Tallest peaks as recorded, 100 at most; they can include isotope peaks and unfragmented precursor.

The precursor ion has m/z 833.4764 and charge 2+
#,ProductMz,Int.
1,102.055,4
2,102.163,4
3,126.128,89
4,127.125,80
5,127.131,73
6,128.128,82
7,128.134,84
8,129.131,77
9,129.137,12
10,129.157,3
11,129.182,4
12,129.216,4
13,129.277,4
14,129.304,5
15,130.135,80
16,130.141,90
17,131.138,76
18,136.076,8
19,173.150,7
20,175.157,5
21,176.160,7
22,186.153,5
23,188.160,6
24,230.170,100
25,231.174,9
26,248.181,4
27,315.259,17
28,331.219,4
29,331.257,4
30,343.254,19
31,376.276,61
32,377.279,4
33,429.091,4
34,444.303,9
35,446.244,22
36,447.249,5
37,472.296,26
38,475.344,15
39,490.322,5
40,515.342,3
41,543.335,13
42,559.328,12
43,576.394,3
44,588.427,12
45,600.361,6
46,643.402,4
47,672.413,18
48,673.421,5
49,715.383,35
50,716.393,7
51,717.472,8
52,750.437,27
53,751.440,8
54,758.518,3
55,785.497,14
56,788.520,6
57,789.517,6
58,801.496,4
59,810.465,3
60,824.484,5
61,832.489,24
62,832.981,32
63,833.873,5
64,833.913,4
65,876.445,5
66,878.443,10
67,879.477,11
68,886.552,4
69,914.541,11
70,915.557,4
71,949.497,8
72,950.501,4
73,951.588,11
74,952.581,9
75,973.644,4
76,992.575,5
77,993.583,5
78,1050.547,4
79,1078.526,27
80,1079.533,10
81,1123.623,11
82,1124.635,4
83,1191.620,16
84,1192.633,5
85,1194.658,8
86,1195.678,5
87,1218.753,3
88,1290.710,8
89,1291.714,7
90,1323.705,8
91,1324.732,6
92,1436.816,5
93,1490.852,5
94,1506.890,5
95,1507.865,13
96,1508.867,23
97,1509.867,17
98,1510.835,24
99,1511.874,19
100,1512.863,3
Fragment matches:
- imm. E, 102.06
- reporter, 126.13
- reporter, 127.13
- reporter, 127.13
- reporter, 128.13
- reporter, 128.13
- reporter, 129.13
- reporter, 129.14
- reporter, 130.14
- reporter, 130.14
- reporter, 131.14
- imm. Y, 136.08
- intact tag, 230.17
- intact tag M+1, 231.17
- a(1), 315.26
- b(1), 343.25
- y(1), 376.28
- y(1) M+1, 377.28
- a(2), 444.30
- b(2), 472.30
- y(2), 475.34
- a(3), 515.34
- b(3), 543.34
- y(3), 588.43
- b(4), 600.36
- b(5), 715.38
- y(4), 717.47
- y(5), 788.52
- y(5) M+1, 789.52
- p-18(2+), 824.48
- b(6), 878.44
- b(7), 949.50
- b(7) M+1, 950.50
- b(8), 1078.53
- b(8) M+1, 1079.53
- y(8), 1123.62
- y(8) M+1, 1124.64
- b(9), 1191.62
- b(9) M+1, 1192.63
- y(9), 1194.66
- y(10), 1323.71
Call: (+229.16)-LEAGDYAELVK(+229.16) 99%
Mods: a TMT 6/10/11-plex tag on the N-terminus and a TMT 6/10/11-plex tag on K11 | Precursor error: -0.5 ppm | Share of listed intensity explained: 71% | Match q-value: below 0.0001 | Taxon: Rattus norvegicus | Observed mass: 1664.938 Da | Stretches of unproven order: none

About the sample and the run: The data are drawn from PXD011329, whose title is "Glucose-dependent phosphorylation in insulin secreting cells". Source species: Rattus norvegicus. Sample details: strain: INS-1E; material: cell lysate; medium: Krebs-Ringer bicarbonate HEPES buffer; multiplexed conditions: high glucose 16.7 mM and low glucose 2.5 mM at 5, 30 and 60 min. Cleavage enzyme: trypsin. Which instrument? LTQ Orbitrap Elite.